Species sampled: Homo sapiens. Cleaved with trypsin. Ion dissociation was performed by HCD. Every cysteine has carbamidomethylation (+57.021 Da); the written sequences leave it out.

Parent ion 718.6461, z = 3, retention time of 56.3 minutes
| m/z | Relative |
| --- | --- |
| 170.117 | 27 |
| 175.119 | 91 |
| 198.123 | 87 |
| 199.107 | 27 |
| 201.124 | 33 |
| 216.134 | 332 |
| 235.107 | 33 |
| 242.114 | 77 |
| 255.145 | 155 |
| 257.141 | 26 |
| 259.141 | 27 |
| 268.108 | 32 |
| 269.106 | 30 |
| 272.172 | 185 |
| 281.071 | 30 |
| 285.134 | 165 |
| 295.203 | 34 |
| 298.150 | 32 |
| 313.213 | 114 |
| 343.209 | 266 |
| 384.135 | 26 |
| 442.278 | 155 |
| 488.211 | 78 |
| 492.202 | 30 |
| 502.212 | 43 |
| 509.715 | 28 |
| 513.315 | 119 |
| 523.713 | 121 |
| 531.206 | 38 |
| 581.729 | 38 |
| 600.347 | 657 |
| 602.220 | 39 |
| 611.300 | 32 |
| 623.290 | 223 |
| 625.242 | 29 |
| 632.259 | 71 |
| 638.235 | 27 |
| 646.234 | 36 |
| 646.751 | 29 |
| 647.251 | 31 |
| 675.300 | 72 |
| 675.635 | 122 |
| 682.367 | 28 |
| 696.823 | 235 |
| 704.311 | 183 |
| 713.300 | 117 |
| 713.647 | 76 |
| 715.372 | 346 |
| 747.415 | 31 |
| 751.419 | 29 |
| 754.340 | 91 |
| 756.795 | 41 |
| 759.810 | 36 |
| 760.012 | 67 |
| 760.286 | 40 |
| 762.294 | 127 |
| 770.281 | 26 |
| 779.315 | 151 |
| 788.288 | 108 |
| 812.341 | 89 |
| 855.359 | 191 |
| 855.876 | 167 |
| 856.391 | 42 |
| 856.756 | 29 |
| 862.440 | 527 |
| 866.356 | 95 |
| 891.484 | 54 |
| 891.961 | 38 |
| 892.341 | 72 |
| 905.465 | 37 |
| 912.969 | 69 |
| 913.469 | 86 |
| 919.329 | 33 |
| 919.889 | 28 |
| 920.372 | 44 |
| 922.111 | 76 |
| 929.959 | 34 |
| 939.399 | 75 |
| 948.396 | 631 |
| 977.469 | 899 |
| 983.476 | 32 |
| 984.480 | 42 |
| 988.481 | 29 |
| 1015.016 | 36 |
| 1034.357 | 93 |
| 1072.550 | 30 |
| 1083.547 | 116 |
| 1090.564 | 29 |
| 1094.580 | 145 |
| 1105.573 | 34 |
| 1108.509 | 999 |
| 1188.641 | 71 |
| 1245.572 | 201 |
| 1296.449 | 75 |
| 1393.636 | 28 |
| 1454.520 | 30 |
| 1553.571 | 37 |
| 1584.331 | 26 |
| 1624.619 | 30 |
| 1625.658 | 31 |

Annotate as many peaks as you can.
175.119 = y1, 242.114 = b2-NH3, 255.145 = y2-NH3, 257.141 = FH-CO internal, 259.141 = b2, 269.106 = HM internal, 272.172 = y2, 285.134 = FH internal, 298.150 = b3-H2O, 343.209 = y3, 384.135 = HMD internal, 442.278 = y4, 513.315 = y5, 523.713 = b9(2+), 531.206 = DFHM internal, 600.347 = y6, 623.290 = y11(2+), 638.235 = b11-NH3(2+), 646.751 = b11(2+), 647.251 = b11(2+)+i, 675.300 = y18(3+), 675.635 = y18(3+)+i, 696.823 = y12(2+), 715.372 = y7, 754.340 = y13(2+), 762.294 = b7, 855.359 = y15(2+), 862.440 = y8, 892.341 = b8-NH3, 919.889 = y16(2+), 939.399 = y17-H2O(2+), 948.396 = y17(2+), 977.469 = y9, 1108.509 = y10, 1245.572 = y11

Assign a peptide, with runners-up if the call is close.
[Carbamyl]-SKGESDDFHMDFDSAVAPR, confident